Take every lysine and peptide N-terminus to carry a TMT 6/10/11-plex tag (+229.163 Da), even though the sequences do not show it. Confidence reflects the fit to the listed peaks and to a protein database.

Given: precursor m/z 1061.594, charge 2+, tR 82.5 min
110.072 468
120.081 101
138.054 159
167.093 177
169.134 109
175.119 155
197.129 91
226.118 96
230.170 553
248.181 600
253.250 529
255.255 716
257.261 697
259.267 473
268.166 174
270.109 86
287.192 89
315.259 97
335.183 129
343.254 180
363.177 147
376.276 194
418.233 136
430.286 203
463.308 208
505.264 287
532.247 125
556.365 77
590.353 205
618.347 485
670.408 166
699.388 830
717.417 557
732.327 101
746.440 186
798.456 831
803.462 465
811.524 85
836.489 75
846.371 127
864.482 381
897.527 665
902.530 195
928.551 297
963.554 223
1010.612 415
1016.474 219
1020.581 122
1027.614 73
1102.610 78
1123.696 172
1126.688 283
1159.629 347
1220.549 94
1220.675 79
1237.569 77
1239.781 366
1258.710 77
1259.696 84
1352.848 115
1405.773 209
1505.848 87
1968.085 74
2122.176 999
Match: GMSLVFVGAEVGPWSK
Chance of being right: 0.99
Modifications: only the fixed ones | Formula: C93[13C]8H158N20[15N]2O25S | Monoisotopic mass: 2121.1698 Da | Intensity explained: 37% | Cleavages seen: 13 of 15 | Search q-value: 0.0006 | Termini: one end was not made by the enzyme | Order not fixed by the main ion series: A9-E10, P13-W14
Explained peaks: 376.276 y1 +K, 463.308 y2 +S, 746.440 y4 +PW, 803.462 y5 +G, 902.530 y6 +V, 1102.610 y8 +AE, 1159.629 y9 +G, 1258.710 y10 +V, 1405.773 y11 +F, 287.192 b1 +G, 418.233 b2 +M, 505.264 b3 +S, 618.347 b4 +L, 717.417 b5 +V, 864.482 b6 +F, 963.554 b7 +V, 1020.581 b8 +G, 590.353 a4, 836.489 a6, 2122.176 precursor, 120.081 imm. F, 230.170 whole tag

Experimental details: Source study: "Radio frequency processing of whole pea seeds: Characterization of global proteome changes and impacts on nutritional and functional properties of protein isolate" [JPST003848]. The material is from Lathyrus oleraceus subsp. oleraceus. Conditions of this sample: material: seed protein isolate. Enzymatic digestion was performed using trypsin. Tandem mass spectra were obtained on Q Exactive.